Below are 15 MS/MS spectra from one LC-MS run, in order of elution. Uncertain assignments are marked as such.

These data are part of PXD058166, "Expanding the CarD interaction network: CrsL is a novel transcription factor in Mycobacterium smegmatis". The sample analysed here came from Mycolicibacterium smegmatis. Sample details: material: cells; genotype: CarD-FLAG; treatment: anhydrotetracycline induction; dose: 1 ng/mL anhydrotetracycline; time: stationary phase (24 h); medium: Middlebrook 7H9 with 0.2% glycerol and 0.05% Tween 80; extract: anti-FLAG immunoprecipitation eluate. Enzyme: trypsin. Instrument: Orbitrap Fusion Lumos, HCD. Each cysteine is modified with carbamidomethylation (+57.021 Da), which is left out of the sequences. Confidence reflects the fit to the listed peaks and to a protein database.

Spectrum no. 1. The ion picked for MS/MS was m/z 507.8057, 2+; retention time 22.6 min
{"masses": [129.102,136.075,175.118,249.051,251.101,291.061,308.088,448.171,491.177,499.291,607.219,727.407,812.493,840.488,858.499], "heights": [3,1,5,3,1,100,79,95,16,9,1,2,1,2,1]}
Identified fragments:
y1	175.118
y8	858.499
b7	727.407
b8	840.488
a8	812.493
precursor-NH3^2+	499.291
Likeliest peptide: RAEVASLLR - high
Order taken from the database: A2-L7

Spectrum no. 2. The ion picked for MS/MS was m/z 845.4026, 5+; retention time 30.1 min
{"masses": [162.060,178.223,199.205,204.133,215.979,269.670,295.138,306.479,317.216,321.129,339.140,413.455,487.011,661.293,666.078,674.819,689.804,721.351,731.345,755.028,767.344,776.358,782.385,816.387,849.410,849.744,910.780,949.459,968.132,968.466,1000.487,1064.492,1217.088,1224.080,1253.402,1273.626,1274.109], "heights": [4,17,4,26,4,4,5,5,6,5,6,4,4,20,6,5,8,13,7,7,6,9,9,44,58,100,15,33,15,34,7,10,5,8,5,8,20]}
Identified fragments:
y2	204.133
y3	317.216
y7	721.351
y10	1064.492
y12^2+	661.293
y13^2+	689.804
b3	339.140
b23^2+	1224.080
b23^3+	816.387
b24^3+	849.410
b26^3+	910.780
b28^3+	968.132
b29^3+	1000.487
b3-H2O	321.129
b14-NH3^2+	767.344
b24^3+ isotope	849.744
b28^3+ isotope	968.466
Likeliest peptide: SNHGTCANQRPIVDAGQRVEAGQVIADGPCTQNGEM(+15.99)ALGK - high
Order taken from the database: S1-H3, G4-Q23, I25-A26, T31-N33, G34-A37, G39-K40

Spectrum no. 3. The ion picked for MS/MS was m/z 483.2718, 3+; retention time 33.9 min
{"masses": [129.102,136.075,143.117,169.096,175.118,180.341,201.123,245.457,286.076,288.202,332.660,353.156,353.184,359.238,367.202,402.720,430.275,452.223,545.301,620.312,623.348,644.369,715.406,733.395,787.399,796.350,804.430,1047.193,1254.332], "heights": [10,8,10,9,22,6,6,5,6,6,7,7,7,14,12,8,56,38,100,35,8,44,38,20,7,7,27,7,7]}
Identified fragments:
y1	175.118
y2	288.202
y3	359.238
y4	430.275
y5	545.301
y6	644.369
y7	715.406
b3	353.156
b4	452.223
b6	620.312
b7	733.395
b7^2+	367.202
b8	804.430
b8^2+	402.720
b8-NH3	787.399
int PA	169.096
Likeliest peptide: THNVPALAVDAALR - very high
Order taken from the database: T1-N3, P5-A6

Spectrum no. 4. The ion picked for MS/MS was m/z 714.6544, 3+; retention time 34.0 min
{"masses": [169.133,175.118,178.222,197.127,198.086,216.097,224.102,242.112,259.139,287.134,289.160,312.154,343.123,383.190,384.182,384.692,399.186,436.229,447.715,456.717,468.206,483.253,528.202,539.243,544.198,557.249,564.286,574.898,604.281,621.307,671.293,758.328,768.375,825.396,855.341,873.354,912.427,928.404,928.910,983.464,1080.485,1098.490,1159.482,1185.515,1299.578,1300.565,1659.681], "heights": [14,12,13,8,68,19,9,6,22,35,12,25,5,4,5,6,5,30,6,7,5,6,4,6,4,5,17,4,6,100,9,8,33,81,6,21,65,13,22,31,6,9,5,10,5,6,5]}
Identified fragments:
y1	175.118
y2	289.160
y3	436.229
y4	564.286
y5	621.307
y6	768.375
y6^2+	384.692
y7	825.396
y8	912.427
y8^2+	456.717
y9	983.464
y10	1098.490
y11	1185.515
y16	1659.681
y18^2+	928.404
b3	216.097
b4	287.134
b5	384.182
b6	483.253
b13	1159.482
y5-NH3	604.281
y8-H2O^2+	447.715
y10-H2O	1080.485
b3-H2O	198.086
a4	259.139
int PV-CO	169.133
int PV	197.127
int PVD	312.154
int APVD	383.190
int PVDS	399.186
int PVDSSA	557.249
y18^2+ isotope	928.910
Likeliest peptide: GSAAPVDSSANSDASGFGQFNR - very high
Order taken from the database: G1-A3, D7-N11

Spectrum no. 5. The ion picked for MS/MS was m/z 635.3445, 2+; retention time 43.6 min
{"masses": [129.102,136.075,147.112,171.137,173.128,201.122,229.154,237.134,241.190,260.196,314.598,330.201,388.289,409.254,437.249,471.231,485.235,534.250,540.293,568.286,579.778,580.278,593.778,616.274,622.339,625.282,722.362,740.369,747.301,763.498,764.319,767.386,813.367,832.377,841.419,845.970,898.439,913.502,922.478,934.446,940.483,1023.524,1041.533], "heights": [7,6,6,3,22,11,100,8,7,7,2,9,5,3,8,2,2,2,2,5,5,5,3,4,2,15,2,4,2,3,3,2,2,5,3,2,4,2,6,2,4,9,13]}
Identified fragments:
y2	229.154
y3	330.201
b5	568.286
b7	740.369
b8	841.419
b9	940.483
b10	1041.533
b7-H2O	722.362
b9-H2O	922.478
b10-H2O	1023.524
a5	540.293
int TV-CO	173.128
int TV	201.122
imm. Y	136.075
Likeliest peptide: GYPHLTATVTPL - high
Order taken from the database: G1-L5, T6-A7, P11-L12

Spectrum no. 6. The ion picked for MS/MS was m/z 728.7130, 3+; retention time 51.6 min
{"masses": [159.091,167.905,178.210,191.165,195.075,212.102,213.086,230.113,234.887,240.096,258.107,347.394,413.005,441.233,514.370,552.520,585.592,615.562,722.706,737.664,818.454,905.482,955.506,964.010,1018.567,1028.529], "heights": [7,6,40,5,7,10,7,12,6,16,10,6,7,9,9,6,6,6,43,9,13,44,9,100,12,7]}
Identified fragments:
y4	514.370
y7	818.454
y8	905.482
y9	1018.567
y17^2+	964.010
y18^2+	1028.529
b2	258.107
y17-NH3^2+	955.506
b2-H2O	240.096
a2	230.113
precursor-H2O^3+	722.706
imm. W	159.091
Likeliest peptide: QEPSERPVGWLSGSCLLLR - high
Order taken from the database: P3-W10, G13-C15, L16-R19

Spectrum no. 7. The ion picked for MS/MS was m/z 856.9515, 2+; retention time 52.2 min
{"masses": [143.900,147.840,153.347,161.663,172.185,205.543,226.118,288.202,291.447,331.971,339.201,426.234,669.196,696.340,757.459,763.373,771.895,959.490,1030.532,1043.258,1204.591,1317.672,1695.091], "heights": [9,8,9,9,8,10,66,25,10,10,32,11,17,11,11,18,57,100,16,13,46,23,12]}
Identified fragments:
y2	288.202
y6	763.373
y8	959.490
y9	1030.532
y11	1204.591
y12	1317.672
y14^2+	771.895
int PQ	226.118
int IPQ	339.201
int PQLS	426.234
Likeliest peptide: GIPQLSSAPVWSSDIR - high
Order taken from the database: G1-I2, P3-Q4, P9-V10, W11-D14, I15-R16

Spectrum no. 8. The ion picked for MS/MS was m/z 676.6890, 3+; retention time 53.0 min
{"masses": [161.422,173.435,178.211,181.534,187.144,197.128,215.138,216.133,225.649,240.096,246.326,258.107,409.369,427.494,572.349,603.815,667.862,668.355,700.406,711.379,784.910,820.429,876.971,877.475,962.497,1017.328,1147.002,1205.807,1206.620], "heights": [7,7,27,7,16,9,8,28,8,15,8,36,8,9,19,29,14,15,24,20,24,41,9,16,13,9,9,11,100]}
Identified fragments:
y5	572.349
y6	700.406
y8	962.497
y10	1206.620
y10^2+	603.815
y11^2+	667.862
y12^2+	711.379
y13^2+	784.910
y14^2+	820.429
y15^2+	876.971
b3-H2O	258.107
int TL-CO	187.144
int TL-H2O	197.128
int TL	215.138
int SK	216.133
y15^2+ isotope	877.475
Likeliest peptide: SSTLAFSKPFFDQGLLNR - very high
Order taken from the database: S1-T3, P9-F10, F11-D12, G14-R18

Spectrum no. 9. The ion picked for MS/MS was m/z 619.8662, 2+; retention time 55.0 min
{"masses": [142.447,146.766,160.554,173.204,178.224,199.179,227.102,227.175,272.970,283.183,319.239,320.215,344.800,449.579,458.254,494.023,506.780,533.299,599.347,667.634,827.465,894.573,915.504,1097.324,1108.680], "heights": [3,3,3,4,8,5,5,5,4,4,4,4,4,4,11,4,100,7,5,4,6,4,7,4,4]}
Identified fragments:
y5	533.299
y8	915.504
y8^2+	458.254
y9^2+	506.780
b2	227.175
a2	199.179
Likeliest peptide: IIPPWVTLGSR - high
Order taken from the database: P4-V6, T7-R11

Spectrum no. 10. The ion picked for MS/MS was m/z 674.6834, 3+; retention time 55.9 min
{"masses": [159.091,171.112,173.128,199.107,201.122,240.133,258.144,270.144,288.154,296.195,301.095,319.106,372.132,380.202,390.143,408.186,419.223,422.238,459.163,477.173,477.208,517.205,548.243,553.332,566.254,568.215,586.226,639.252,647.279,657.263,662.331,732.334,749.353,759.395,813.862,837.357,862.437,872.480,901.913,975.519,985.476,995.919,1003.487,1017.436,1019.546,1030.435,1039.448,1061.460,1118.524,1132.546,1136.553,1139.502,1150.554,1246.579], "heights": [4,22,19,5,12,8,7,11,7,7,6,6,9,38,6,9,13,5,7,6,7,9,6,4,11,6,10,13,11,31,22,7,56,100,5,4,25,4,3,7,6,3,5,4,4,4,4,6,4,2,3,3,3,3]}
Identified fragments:
y7	759.395
y7^2+	380.202
y8	872.480
y9	1019.546
b2	201.122
b10	1003.487
b11	1150.554
b3-H2O	296.195
b10-H2O	985.476
b11-H2O	1132.546
a2	173.128
int GSL-H2O	240.133
int GSL	258.144
Likeliest peptide: VTIIDSGSTEFLPGSLTER - low

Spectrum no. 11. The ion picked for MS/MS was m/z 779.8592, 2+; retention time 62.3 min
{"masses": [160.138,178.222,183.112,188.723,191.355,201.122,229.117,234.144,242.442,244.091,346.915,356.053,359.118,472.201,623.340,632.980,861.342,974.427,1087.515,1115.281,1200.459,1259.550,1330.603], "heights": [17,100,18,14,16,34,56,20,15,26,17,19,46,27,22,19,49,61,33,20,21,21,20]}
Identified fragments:
y2	234.144
y7	861.342
y8	974.427
y9	1087.515
y11	1259.550
y12	1330.603
b2	229.117
b5	472.201
a2	201.122
int DAG	244.091
int DAGD	359.118
Likeliest peptide: LDAGDIIDSMYMSK - high
Order taken from the database: L1-D2, G4-D5, D8-M12, S13-K14

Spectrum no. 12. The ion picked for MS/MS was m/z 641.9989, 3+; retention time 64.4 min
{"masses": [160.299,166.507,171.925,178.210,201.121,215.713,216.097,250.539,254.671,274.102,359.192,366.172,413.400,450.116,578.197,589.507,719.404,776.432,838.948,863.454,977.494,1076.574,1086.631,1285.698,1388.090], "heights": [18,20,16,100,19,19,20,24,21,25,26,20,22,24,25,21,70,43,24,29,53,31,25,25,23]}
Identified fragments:
y7	719.404
y8	776.432
y9	863.454
y10	977.494
y11	1076.574
b3	274.102
y2-NH3	201.121
y13-H2O	1285.698
Likeliest peptide: ASDLFSQVVNSGPGSFLAK - high
Order taken from the database: A1-D3, L4-V8, P13-K19

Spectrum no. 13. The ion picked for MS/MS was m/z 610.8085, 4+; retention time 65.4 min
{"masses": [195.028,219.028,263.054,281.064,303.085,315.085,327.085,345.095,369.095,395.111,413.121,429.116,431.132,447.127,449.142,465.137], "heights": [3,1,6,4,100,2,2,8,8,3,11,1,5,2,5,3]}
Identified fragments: no assignments
Likeliest peptide: AHADTLGEDVATAVADVRDLAAMK - low

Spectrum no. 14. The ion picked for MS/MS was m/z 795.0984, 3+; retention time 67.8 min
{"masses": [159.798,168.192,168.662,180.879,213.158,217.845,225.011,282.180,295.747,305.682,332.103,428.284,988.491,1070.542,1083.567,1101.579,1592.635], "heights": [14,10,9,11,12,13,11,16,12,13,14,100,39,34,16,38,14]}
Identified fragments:
y4	428.284
y11	1070.542
b2	213.158
b9	988.491
b10	1101.579
b10-H2O	1083.567
int PLA	282.180
Likeliest peptide: LVGETPIYDIIVGNGEGEVPLAK - low

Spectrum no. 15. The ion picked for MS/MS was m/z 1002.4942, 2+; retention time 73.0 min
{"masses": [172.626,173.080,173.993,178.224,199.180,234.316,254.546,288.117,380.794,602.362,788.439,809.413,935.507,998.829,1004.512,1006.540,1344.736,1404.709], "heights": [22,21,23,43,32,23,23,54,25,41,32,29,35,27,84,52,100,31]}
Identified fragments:
y5	602.362
y6	788.439
y7	935.507
y8	1006.540
y11	1344.736
b3	288.117
Likeliest peptide: TADAEGDPLQAFWTQVVR - high
Order taken from the database: T1-D3, A4-D7, P8-Q10, T14-R18